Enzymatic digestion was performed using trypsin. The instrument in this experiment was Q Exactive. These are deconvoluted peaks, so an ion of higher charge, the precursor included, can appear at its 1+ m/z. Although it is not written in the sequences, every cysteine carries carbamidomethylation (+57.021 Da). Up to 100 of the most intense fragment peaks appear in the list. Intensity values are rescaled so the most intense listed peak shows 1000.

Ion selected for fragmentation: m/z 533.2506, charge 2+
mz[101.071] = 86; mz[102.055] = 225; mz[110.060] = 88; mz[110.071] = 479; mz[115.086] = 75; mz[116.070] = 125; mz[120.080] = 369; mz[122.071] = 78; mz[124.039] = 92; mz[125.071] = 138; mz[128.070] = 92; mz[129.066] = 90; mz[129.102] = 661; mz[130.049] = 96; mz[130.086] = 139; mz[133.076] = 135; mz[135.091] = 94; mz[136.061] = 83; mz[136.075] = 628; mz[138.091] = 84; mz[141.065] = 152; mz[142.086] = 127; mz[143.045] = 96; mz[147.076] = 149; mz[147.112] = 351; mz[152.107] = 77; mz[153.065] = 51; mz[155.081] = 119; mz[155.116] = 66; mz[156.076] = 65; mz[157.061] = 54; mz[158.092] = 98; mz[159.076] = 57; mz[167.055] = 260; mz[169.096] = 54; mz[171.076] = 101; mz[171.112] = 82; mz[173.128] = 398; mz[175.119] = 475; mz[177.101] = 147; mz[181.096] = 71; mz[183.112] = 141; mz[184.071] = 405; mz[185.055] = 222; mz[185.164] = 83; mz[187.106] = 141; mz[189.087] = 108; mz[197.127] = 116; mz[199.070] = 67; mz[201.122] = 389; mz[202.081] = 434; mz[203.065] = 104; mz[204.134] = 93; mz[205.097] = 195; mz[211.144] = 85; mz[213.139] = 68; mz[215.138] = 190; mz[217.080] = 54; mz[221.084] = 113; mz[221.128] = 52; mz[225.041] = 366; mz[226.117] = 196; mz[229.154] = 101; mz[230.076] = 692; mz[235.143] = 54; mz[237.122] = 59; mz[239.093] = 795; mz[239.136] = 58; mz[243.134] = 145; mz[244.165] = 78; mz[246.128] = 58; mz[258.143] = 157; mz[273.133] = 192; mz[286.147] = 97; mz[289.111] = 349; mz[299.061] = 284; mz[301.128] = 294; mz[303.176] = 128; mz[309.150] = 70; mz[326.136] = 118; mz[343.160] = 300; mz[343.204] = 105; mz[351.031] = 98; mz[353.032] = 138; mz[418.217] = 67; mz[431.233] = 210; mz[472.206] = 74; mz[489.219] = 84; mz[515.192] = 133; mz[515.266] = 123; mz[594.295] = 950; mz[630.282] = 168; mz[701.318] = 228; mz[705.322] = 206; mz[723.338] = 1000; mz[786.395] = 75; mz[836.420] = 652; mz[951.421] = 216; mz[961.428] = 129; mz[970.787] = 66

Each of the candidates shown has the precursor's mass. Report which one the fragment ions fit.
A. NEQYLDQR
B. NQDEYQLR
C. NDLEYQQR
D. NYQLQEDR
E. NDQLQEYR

Option C. Matched b and y ions stand at 2 for A, 1 for B, 9 for C, 1 for D and 3 for E.

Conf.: 0.99
Interpreted peaks: 101.07 [imm(Q)]; 102.06 [imm(E)]; 136.08 [imm(Y)]; 158.09 [y1-NH3]; 175.12 [y1]; 202.08 [a2]; 230.08 [b2]; 286.15 [y2-NH3]; 303.18 [y2]; 326.14 [b3-NH3]; 343.16 [b3]; 431.23 [y3]; 472.21 [b4]; 594.30 [y4]; 705.32 [y5-H2O]; 723.34 [y5]; 836.42 [y6]